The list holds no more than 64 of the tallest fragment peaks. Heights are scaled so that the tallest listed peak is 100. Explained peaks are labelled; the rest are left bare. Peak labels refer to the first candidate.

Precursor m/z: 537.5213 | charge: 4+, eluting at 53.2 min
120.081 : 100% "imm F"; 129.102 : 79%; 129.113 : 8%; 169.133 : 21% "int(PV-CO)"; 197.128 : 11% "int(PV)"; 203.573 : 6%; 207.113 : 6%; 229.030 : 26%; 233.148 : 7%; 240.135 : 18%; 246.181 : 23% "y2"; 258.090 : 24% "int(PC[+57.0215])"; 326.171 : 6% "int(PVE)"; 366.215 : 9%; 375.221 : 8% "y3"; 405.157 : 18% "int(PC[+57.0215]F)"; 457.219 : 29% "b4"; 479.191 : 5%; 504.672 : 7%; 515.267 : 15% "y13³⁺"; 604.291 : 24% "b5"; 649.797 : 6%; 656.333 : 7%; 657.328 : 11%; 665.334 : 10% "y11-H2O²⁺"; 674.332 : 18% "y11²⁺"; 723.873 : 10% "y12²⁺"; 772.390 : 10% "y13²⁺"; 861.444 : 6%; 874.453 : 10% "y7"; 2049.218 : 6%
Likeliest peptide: KAPC[+57.0215]FPVESKEEEQIEKV (prob. 0.90)
Elemental formula: C94H151N23O32S
Calculated monoisotopic mass: 2146.0616 Da
Error: -2.6 ppm
Backbone bonds with an ion: 7 of 17
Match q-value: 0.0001
Observed mass: 2146.056 Da
Residues whose order the peaks leave open: K1-C4, E8-E11, E12-I15, K17-V18

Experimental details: Taxonomy: Homo sapiens. Sample conditions: material: frontal cortex; clinical group: Alzheimer's disease. Digestion enzyme: Lys-N. Mass spectrometer Orbitrap Eclipse, fragmentation HCD.